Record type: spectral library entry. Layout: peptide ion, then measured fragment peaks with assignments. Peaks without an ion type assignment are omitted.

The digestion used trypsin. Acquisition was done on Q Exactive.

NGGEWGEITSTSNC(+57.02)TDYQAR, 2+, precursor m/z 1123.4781
1888.8099 = 8 y16;
1702.7371 = 50 y15;
1645.7251 = 15 y14;
1627.6926 = 1 y14-H2O;
1516.6738 = 46 y13;
1403.5881 = 100 y12;
1385.5786 = 4 y12-H2O;
1302.5405 = 54 y11;
1284.5199 = 2 y11-H2O;
1215.5078 = 25 y10;
1197.4939 = 1 y10-H2O;
1114.4612 = 34 y9;
1097.4299 = 1 y9-NH3;
1027.4268 = 11 y8;
1010.4104 = 1 y8-NH3;
913.3873 = 9 y7;
843.3663 = 2 b8;
826.3408 = 1 b8-NH3;
825.3558 = 1 b8-H2O;
753.3541 = 5 y6;
730.2809 = 5 b7;
713.2538 = 9 b7-NH3;
712.2665 = 4 b7-H2O;
652.3071 = 6 y5;
601.2372 = 4 b6;
584.2091 = 4 b6-NH3;
544.2158 = 3 b5;
537.2794 = 29 y4;
527.1896 = 4 b5-NH3;
516.2189 = 1 a5;
374.2141 = 4 y3;
373.1515 = 8 GEW internal;
358.1360 = 13 b4;
341.1094 = 3 b4-NH3;
340.1261 = 3 b4-H2O;
330.1415 = 2 a4;
246.1567 = 3 y2;
244.1086 = 2 WG internal;
244.0939 = 2 GGE internal;
229.0936 = 6 b3;
212.0668 = 2 b3-NH3;
187.0714 = 2 GE internal;
175.1194 = 4 y1;
172.0720 = 5 b2;
159.0919 = 5 immonium W
Estimated confidence: high

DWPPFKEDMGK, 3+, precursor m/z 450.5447
1048.5137 = 33 y9;
951.4495 = 71 y8;
854.4081 = 29 y7;
748.3317 = 5 PFKEDM internal;
714.3406 = 18 PPFKED internal;
707.3361 = 25 y6;
617.2877 = 17 PFKED internal;
579.2413 = 15 y5;
561.2306 = 3 y5-H2O;
373.2217 = 4 PFK internal;
335.1737 = 33 y3;
302.1127 = 7 b2;
284.1025 = 15 b2-H2O;
276.1691 = 4 FK internal;
274.1179 = 100 a2;
258.1430 = 11 KE internal;
245.1273 = 6 PF internal;
240.1329 = 6 KE-H2O internal;
217.1330 = 22 PF-CO internal;
204.1337 = 27 y2;
195.1119 = 4 PP internal;
147.1123 = 32 y1;
130.0861 = 23 y1-NH3;
129.1021 = 77 y1-H2O;
120.0806 = 33 immonium F;
104.0529 = 3 immonium M;
102.0552 = 13 immonium E
Estimated confidence: high